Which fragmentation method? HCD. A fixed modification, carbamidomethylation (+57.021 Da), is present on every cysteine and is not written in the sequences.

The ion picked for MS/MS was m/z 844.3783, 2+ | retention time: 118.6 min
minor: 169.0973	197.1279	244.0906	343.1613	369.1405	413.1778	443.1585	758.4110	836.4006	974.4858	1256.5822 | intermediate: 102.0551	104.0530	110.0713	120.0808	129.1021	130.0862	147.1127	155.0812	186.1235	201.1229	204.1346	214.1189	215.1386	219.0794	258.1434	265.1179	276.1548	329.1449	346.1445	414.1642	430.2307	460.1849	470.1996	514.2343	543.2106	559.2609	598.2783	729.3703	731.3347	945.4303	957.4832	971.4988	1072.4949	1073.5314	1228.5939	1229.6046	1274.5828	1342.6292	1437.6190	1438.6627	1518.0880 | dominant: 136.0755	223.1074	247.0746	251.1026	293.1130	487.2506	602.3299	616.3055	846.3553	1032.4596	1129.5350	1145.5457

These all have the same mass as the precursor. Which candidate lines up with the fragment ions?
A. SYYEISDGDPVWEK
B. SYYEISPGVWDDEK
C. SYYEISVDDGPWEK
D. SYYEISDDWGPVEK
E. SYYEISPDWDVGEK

Selected: C, SYYEISVDDGPWEK.

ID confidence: confident, 99%
Assignments:
mz,ion
102.0551,immonium E
129.1021,y1-H2O+
130.0862,y1-NH3+
136.0755,immonium Y
147.1127,y1+
155.0812,GP internal
201.1229,IS internal
223.1074,a2+
251.1026,b2+
258.1434,y2-H2O+
265.1179,YE-CO internal
276.1548,y2+
293.1130,YE internal
413.1778,PWE internal
414.1642,b3+
470.1996,GPWE internal
543.2106,b4+
616.3055,y5+
731.3347,y6+
846.3553,y7+
945.4303,y8+
1032.4596,y9+
1145.5457,y10+
1256.5822,y11-H2O+
1274.5828,y11+